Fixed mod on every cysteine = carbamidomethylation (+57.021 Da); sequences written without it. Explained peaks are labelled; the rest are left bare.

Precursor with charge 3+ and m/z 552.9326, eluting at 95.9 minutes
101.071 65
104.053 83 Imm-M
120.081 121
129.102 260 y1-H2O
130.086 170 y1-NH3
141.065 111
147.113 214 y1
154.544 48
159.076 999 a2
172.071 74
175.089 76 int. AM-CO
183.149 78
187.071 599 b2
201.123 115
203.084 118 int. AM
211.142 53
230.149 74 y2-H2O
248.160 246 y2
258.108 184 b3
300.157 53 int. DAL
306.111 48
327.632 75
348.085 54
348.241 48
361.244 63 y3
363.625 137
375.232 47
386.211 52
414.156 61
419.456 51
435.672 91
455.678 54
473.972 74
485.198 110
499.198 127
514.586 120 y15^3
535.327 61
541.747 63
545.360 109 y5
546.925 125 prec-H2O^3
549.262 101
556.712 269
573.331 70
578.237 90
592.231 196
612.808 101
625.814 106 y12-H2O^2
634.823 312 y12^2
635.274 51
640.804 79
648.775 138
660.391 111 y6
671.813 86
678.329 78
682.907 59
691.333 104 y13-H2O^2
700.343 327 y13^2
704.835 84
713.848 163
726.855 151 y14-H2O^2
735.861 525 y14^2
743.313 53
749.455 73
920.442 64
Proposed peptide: DAAMALDTAVDALITK with a calcium ion in place of two protons (+37.947 Da); the site is not settled
Conf.: good, 90%
Precursor neutral mass: 1655.776 Da

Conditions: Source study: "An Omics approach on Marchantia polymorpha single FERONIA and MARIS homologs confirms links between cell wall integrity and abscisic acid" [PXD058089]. The analysed material came from Marchantia polymorpha. Conditions of this sample: run type: fraction series; material: thallus with rhizoids; pooled conditions: Tak-1, Tak-2, Mpfer-1, Mpmri-1; extract: strong cation exchange fractionation; fraction: SCX fraction 5. Digestion was done with trypsin. The instrument in this experiment was Q Exactive Plus; ions were fragmented by HCD.